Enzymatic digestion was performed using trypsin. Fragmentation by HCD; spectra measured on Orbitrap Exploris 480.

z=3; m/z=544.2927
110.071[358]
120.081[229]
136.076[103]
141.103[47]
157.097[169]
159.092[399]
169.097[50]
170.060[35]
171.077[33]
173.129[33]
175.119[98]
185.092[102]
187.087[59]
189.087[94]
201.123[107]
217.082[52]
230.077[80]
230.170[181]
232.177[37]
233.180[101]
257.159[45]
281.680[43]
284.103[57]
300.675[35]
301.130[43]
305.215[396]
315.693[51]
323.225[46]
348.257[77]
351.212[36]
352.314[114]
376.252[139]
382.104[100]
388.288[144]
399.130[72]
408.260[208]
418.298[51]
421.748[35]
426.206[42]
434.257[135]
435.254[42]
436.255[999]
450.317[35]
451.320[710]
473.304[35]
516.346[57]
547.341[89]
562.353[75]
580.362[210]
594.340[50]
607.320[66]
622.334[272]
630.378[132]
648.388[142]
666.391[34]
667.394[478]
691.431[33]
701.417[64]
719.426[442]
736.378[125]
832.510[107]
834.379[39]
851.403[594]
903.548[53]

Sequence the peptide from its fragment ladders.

Since the precursor at m/z 544.2927 has charge 3+, its neutral mass is 1629.856 Da.

Beginning at water plus a proton (19.018), read the y ions from the C-terminus:
y1 451.320: +432.302 = K(+304.21)
y2 580.362: +129.042 = E
y3 667.394: +87.032 = S
From: last y ion; to: whole peptide (MH+); difference: 963.47 = an unread stretch

Take a proton (1.007) as the start and read the b series from the N-terminus:
b1 436.255: +435.248 = M with the terminal +304.21
b2 622.334: +186.079 = W
b3 736.378: +114.044 = N
b4 851.403: +115.025 = D

Joining the ladders at b 851.403 and y 667.394: 113.07 = L/I

With a calculated mass of 1629.868 Da, (+304.21)-MWNDLSEK(+304.21) is the matched peptide. The mass differences alone cannot distinguish L from I.

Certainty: 99%
Fragment assignments: 436.255 is b1, 451.320 is y1, 851.403 is b4, 667.394 is y3, 159.092 is W immonium, 305.215 is whole tag, 622.334 is b2, 580.362 is y2, 408.260 is a1, 736.378 is b3, 201.123 is int. LS, 189.087 is int. SE-CO, 230.077 is int. ND, 562.353 is y2-H2O, 217.082 is int. SE, 594.340 is a2, 281.680 is y2-H2O++, 301.130 is int. WN, 834.379 is b4-NH3, 173.129 is int. LS-CO